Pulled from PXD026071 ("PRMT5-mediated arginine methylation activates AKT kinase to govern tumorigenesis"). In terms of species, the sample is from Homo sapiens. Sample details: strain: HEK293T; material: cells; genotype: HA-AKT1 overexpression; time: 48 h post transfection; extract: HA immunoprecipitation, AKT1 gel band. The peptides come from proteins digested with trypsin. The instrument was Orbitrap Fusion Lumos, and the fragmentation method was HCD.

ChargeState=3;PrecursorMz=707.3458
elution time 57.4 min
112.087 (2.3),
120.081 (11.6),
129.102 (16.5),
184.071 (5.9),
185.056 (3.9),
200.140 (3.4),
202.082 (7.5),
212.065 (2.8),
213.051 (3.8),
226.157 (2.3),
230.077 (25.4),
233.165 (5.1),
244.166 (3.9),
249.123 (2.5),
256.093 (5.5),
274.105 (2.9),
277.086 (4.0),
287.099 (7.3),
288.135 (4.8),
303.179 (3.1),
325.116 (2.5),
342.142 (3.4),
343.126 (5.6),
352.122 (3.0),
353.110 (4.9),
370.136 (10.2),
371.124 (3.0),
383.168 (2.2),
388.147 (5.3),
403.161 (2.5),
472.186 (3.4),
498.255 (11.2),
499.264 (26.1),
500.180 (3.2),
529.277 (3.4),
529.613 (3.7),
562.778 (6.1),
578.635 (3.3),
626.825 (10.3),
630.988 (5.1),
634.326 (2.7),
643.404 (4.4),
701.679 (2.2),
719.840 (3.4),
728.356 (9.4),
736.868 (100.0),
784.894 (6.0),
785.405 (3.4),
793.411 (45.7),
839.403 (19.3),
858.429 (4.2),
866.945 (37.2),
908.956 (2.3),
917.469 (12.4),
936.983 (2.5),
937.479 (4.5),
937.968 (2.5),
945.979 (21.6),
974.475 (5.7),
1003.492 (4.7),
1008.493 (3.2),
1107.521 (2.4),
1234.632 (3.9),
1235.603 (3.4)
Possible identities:
1. NDGTFIGYKERPQDVD[Dehydrated]QR, probability 90%
Modifications: dehydration on D16; Chemical formula: C91H138N28O31; Error: +3.4 ppm; Cleavages seen: 12 of 17; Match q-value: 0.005; Protein match: RAC-alpha serine/threonine-protein kinase (AKT1, P31749); Position in protein: 31-48
Peak assignments:
303.179,y2
499.264,y4
839.403,y7
498.255,y8 2+
562.778,y9 2+
626.825,y10 2+
736.868,y12 2+
793.411,y13 2+
866.945,y14 2+
917.469,y15 2+
945.979,y16 2+
630.988,y16 3+
1003.492,y17 2+
230.077,b2
287.099,b3
388.147,b4
383.168,y3-NH3
1234.632,y10-H2O
728.356,y12-NH3 2+
784.894,y13-NH3 2+
858.429,y14-NH3 2+
908.956,y15-NH3 2+
212.065,b2-H2O
213.051,b2-NH3
370.136,b4-H2O
371.124,b4-NH3
1107.521,b10-H2O
202.082,a2
249.123,TF internal
256.093,DGT-H2O internal
274.105,DGT internal
112.087,imm. R-NH3
120.081,imm. F